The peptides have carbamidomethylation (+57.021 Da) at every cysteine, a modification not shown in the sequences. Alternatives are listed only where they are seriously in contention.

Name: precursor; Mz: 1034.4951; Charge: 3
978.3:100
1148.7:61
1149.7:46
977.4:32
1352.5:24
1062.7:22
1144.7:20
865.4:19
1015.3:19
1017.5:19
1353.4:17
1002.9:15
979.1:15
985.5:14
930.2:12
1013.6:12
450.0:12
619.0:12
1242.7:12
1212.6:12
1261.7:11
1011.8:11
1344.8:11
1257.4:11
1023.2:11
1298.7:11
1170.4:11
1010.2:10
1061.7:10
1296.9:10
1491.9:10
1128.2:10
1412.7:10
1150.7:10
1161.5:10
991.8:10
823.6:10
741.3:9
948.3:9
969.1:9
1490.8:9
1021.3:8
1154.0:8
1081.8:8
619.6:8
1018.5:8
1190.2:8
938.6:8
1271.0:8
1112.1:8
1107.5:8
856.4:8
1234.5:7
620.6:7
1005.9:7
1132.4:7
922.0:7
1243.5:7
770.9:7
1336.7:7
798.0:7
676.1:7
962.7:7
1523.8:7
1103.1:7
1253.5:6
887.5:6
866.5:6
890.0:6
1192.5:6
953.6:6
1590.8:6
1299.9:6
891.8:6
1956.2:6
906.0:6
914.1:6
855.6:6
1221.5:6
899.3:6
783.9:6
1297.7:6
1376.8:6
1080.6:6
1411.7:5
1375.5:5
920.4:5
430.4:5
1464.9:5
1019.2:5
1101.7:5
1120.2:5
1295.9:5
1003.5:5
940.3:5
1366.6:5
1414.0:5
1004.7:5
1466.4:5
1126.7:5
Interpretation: [Carbamyl]-SDPTDGHGGFGVGALSLDNISPVFVDVEEK
Conf.: 0.25
Observed mass: 3100.463 Da
Ions assigned:
865.4	y7
866.5	y7 isotope
977.4	b20++
1021.3	b21++
1061.7	y9
1148.7	y10
1149.7	y10 isotope
1170.4	b12
1192.5	b24++
1261.7	y11
1298.7	b14
1411.7	b15
1490.8	y13
1491.9	y13 isotope

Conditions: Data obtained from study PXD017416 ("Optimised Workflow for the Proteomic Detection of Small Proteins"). Source organism: Bacillus subtilis subsp. subtilis str. 168. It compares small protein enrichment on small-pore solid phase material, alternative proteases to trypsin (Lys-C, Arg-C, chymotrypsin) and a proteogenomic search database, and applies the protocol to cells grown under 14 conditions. Sample conditions: strain: 168 trp+; material: cells; extract: Lys-C digest; method: LTQ Orbitrap Elite, CID. The proteins were cleaved with trypsin. Fragmented using CID. Fragment m/z values are accurate only to about 0.5.